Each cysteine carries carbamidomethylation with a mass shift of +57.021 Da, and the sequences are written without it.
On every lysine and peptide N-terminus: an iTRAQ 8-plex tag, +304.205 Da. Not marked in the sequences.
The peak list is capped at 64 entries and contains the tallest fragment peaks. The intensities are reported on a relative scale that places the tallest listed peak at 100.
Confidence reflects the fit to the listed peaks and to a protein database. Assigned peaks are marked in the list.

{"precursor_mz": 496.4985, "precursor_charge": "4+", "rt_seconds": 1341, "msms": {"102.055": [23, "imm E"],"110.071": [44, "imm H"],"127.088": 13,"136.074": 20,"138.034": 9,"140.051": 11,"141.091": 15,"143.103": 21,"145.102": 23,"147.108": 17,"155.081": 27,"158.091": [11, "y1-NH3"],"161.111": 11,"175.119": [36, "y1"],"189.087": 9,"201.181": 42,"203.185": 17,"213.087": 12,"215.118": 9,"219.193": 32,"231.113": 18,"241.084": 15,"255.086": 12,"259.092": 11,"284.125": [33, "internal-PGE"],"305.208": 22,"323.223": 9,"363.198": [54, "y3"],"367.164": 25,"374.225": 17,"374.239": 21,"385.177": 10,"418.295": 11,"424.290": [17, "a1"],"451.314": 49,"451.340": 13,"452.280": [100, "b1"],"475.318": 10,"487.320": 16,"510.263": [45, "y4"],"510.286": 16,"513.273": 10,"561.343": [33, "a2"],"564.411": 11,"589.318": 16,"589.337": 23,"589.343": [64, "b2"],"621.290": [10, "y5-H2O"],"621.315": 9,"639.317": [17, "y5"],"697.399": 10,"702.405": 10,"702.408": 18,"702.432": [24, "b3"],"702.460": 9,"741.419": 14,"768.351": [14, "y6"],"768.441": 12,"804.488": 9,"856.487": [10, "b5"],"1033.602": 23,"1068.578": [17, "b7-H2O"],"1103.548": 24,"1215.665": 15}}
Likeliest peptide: FHLPGETEEEFSTR
Chance of being right: 0.99
Molecular formula: C81[13C]7H131N22[15N]O29
Matched intensity: 42%
Backbone bonds with an ion: 9 of 13
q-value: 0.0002
Source protein: Uncharacterized protein (Ahy_A03g016212, A0A445E2J6)
Position in protein: 239-252
Organism: Arachis hypogaea
Measured neutral mass: 1981.965 Da

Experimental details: Sample origin: Arachis hypogaea. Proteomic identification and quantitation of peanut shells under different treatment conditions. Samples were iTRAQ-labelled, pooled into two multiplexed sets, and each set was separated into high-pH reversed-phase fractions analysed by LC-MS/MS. Sample conditions: run type: fraction series; material: shell; extract: high-pH reversed-phase peptide fraction; itraq channels: mixed treatment conditions. Protease: trypsin. Instrument: TripleTOF 5600.